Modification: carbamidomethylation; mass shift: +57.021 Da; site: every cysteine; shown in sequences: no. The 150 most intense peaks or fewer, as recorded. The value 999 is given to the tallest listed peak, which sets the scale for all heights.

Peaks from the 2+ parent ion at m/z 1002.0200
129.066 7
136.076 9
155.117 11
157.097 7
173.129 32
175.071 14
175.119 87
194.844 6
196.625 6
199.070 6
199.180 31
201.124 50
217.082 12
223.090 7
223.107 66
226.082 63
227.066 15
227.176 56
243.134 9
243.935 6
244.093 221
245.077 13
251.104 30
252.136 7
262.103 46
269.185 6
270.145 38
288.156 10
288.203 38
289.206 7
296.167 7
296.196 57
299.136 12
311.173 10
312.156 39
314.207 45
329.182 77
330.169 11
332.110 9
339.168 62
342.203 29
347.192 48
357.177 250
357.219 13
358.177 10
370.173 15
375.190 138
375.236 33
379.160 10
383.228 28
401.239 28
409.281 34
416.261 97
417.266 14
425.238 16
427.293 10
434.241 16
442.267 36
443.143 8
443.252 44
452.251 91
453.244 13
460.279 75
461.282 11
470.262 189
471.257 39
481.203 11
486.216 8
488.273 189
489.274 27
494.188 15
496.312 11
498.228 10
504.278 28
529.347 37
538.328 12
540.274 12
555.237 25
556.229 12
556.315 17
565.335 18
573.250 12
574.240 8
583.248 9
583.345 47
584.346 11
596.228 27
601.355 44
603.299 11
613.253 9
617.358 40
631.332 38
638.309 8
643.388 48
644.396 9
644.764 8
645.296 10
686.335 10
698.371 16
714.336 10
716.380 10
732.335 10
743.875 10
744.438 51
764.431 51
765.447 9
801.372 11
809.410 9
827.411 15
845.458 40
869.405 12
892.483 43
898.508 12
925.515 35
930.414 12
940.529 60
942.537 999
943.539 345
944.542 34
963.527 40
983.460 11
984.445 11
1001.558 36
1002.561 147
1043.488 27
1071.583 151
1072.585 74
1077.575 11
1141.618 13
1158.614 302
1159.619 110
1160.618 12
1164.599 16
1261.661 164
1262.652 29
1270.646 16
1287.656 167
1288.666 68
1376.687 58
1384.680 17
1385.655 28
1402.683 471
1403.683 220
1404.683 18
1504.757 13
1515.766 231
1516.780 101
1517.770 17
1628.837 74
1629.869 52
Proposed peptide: SSSILIDESEPTTNIQIR
How sure: near certain
Molecular formula: C84H143N23O33
Mass error: +1.8 ppm
Matched intensity: 74%
Taxon: Homo sapiens
Residues whose order the peaks leave open: P11-T12
Assigned peaks:
* 175.12 = y1 +R
* 288.20 = y2 +I
* 416.26 = y3 +Q
* 529.35 = y4 +I
* 643.39 = y5 +N
* 744.44 = y6 +T
* 942.54 = y8 +PT
* 1071.58 = y9 +E
* 1158.61 = y10 +S
* 1287.66 = y11 +E
* 1402.68 = y12 +D
* 1515.77 = y13 +I
* 1628.84 = y14 +L
* 175.07 = b2 +SS
* 262.10 = b3 +S
* 375.19 = b4 +I
* 488.27 = b5 +L
* 601.36 = b6 +I
* 716.38 = b7 +D
* 925.52 = y8-17
* 1384.68 = y12-18
* 1385.66 = y12-17
* 244.09 = b3-18
* 357.18 = b4-18
* 470.26 = b5-18
* 583.35 = b6-18
* 698.37 = b7-18
* 827.41 = b8-18
* 1043.49 = b10-18
* 347.19 = a4
* 460.28 = a5
* 173.13 = int SI-28
* 199.07 = int ES-18
* 199.18 = int IL-28
* 201.12 = int SI
* 217.08 = int ES
* 227.07 = int DE-18
* 227.18 = int IL
* 245.08 = int DE
* 270.15 = int SSI-18
* 288.16 = int SSI
* 296.20 = int SIL-18
* 311.17 = int TNI-18
* 314.21 = int SIL
* 329.18 = int TNI
* 332.11 = int DES
* 342.20 = int LID
* 401.24 = int SSIL
* 427.29 = int SILI
* 289.21 = y2 13C
* 358.18 = b4-18 13C
* 417.27 = y3 13C
* 461.28 = a5 13C
* 489.27 = b5 13C
* 584.35 = b6-18 13C
* 644.40 = y5 13C
* 943.54 = y8 13C
* 944.54 = y8 13C2
* 1072.59 = y9 13C
* 1159.62 = y10 13C
* 1160.62 = y10 13C2
* 1288.67 = y11 13C
* 1403.68 = y12 13C
* 1404.68 = y12 13C2
* 1516.78 = y13 13C
* 1517.77 = y13 13C2

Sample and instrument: The sample material stems from Homo sapiens. Frag. method: HCD.